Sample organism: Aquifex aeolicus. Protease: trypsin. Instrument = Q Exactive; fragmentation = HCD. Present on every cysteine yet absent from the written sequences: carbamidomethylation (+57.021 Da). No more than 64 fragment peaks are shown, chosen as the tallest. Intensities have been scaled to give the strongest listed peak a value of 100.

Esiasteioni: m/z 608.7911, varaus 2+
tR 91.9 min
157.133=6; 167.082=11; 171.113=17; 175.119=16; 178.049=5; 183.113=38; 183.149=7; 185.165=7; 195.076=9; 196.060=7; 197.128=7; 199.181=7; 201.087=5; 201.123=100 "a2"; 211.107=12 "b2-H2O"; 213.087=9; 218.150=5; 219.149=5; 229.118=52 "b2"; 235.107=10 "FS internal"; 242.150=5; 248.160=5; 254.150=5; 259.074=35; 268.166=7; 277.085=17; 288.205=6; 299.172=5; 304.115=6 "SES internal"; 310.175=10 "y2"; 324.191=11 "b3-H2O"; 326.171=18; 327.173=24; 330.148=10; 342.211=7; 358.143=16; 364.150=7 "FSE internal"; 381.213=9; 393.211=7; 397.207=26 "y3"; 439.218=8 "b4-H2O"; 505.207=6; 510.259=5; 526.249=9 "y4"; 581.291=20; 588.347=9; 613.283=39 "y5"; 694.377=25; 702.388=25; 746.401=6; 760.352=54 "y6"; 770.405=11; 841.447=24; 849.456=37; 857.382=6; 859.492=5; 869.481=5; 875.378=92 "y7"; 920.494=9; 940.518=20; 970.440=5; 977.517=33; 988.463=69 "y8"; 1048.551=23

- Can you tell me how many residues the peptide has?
  It contains 10 residues.

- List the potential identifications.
  EVLDFSESYK
Conf.: 99%

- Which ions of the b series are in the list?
  b2.

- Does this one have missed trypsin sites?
  No, none.

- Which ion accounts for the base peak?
  What appears at m/z 201.123 is a2, namely the first 2 residues (EV), charge 1+, minus CO.

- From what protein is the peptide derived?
  Uncharacterized RNA methyltransferase aq_257 (aq_257, O66617), residues 272 to 281.